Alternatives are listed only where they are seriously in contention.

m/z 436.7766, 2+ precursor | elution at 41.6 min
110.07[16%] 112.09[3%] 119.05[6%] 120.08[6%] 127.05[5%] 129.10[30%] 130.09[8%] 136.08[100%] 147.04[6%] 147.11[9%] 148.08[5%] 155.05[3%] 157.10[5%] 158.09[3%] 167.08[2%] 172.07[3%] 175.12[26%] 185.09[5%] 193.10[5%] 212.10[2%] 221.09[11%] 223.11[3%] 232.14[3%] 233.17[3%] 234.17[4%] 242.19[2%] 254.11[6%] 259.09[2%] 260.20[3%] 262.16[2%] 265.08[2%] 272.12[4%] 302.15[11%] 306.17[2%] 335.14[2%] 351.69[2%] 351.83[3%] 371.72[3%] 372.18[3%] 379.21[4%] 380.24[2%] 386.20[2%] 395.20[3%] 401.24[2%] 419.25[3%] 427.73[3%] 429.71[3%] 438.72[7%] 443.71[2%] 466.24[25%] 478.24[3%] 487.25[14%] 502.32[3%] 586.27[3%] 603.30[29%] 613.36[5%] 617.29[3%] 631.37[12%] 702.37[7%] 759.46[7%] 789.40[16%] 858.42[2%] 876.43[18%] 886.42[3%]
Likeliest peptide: LKEELIK 55%; LKLEELK 10%
Precursor neutral mass: 871.539 Da
Assignments (first sequence): 129.10 y1-H2O | 130.09 y1-NH3 | 147.11 y1 | 242.19 b2 | 260.20 y2 | 371.72 y6-NH3++ | 380.24 y6++ | 613.36 b5 | 631.37 y5 | 759.46 y6

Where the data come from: Peptides were generated by digestion with trypsin. Instrument: Orbitrap Exploris 480, HCD.